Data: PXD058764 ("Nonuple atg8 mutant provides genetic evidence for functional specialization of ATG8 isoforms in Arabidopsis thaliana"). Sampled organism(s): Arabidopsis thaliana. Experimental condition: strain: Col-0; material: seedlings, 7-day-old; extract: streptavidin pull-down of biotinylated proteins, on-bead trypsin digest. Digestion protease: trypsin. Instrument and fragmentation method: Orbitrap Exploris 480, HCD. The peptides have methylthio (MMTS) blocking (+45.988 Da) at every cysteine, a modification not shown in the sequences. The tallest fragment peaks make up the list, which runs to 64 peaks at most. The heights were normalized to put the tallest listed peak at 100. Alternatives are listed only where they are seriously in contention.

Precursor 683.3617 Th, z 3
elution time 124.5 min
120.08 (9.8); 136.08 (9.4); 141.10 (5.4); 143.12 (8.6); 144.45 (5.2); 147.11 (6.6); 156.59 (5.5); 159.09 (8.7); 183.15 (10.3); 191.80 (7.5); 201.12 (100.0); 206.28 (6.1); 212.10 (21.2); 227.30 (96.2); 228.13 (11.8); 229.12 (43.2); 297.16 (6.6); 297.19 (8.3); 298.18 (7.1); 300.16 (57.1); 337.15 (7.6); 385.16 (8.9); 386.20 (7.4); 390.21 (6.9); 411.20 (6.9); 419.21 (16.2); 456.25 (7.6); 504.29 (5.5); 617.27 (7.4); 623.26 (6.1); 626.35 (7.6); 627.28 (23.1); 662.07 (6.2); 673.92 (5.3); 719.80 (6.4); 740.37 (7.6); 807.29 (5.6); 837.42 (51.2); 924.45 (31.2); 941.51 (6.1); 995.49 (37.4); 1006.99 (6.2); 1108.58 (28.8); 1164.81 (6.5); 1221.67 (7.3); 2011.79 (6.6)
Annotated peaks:
147.11	y1
627.28	y5
740.37	y6
837.42	y7
419.21	y7²⁺
924.45	y8
995.49	y9
1108.58	y10
1221.67	y11
229.12	b2
300.16	b3
456.25	b5
626.35	b7
201.12	a2
228.13	internal NI
298.18	internal SPI
386.20	internal ASNI
120.08	immonium F
Peptide matches:
- DIAVGVASNIIASPISDFMK (99%)
Chemical formula: C91H150N22O29S
Mass error: -1.3 ppm
Intensity explained: 61%
Backbone bonds with an ion: 12 of 19
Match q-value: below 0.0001